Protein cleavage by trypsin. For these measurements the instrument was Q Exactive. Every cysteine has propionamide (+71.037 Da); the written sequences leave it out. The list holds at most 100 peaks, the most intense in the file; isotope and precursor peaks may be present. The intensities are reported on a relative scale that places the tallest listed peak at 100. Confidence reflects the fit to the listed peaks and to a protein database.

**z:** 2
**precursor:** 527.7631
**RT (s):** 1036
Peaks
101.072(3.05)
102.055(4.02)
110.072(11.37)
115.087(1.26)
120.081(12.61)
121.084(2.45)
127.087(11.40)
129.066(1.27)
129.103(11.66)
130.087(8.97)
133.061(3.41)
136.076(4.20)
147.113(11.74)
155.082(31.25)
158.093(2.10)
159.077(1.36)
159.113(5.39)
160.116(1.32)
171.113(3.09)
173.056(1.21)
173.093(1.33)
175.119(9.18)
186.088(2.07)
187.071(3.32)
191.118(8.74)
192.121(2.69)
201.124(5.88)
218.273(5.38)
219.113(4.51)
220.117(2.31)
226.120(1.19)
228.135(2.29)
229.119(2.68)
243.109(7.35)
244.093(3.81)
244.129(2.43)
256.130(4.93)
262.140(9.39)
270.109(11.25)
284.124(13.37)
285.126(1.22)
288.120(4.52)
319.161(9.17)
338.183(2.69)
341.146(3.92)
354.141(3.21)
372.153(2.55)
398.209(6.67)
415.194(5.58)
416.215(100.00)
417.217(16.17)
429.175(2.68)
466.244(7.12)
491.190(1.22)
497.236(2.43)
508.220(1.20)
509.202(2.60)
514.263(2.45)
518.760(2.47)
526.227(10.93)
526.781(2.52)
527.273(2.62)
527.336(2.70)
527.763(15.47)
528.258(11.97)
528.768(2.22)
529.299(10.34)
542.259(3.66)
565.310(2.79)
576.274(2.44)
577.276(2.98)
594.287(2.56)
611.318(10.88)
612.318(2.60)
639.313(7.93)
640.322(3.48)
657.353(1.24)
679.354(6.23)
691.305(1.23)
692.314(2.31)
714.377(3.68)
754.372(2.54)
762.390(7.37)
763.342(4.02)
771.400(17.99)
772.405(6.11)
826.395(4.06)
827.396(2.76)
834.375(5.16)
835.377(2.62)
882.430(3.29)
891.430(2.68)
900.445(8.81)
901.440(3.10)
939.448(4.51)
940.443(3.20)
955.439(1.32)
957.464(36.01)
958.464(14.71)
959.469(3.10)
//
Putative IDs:
1. PGEGGQLPGDK: 0.99
Formula: C44H71N13O17 | Intensity explained: 64% | Bond coverage: 9 of 10 | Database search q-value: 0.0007 | Observed mass: 1053.512 Da
Peak annotations: immonium Q = 101.072; immonium E = 102.055; a2 = 127.087; y1-H2O = 129.103; y1-NH3 = 130.087; y1 = 147.113; b2 = 155.082; int(GQ-CO) = 158.093; int(GE-CO) = 159.077; int(GD) = 173.056; int(GQ) = 186.088; int(GE) = 187.071; int(GGQ) = 243.109; int(GEG) = 244.093; y2-H2O = 244.129; a3 = 256.130; y2 = 262.140; int(PGD) = 270.109; b3 = 284.124; b3 iso1 = 285.126; y3 = 319.161; b4 = 341.146; int(EGGQ) = 372.153; y4 = 416.215; y4 iso1 = 417.217; b6-H2O = 508.220; b6-NH3 = 509.202; p-H2O++ = 518.760; p++ = 527.763; a7 = 611.318; a7 iso1 = 612.318; b7 = 639.313; b7 iso1 = 640.322; y6 = 657.353; y7 = 714.377; y8-NH3 = 754.372; y8 = 771.400; y8 iso1 = 772.405; y9-H2O = 882.430; y9 = 900.445; y10-H2O = 939.448; y10 = 957.464; y10 iso1 = 958.464; y10 iso2 = 959.469